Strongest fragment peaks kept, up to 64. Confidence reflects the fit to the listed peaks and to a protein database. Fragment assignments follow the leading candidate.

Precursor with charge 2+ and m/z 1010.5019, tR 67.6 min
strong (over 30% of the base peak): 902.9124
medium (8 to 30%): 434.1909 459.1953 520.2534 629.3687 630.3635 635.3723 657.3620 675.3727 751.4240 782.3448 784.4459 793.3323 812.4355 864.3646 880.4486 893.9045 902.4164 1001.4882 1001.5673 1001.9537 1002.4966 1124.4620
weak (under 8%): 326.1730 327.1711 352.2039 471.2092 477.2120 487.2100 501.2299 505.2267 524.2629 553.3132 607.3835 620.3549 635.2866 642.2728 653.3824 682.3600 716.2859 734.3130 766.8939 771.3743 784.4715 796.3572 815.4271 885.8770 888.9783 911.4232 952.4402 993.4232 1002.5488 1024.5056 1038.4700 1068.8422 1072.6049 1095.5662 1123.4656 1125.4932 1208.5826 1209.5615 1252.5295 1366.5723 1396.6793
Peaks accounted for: 520.2534 -> y5, 635.2866 -> y6, 657.3620 -> b6-H2O, 675.3727 -> b6, 771.3743 -> y15-H2O^2, 782.3448 -> y7, 812.4355 -> b7, 880.4486 -> y17^2, 1001.4882 -> precursor-H2O^2, 1038.4700 -> y10, 1208.5826 -> y12
Call: YPSLTLHGIQGAFDGVGC[+57.0215]K - fairly high, 90%
PTMs: carbamidomethylation on C18; Monoisotopic mass: 2018.9884 Da; Bonds covered: 7 of 18; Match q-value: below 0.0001; Residues whose order the peaks leave open: Y1-P2, S3-L6, G8-I9, Q10-A12, G15-K19

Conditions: The origin of the sample is Adineta vaga. Proteolytic enzyme: trypsin. Note that the instrument was timsTOF Pro.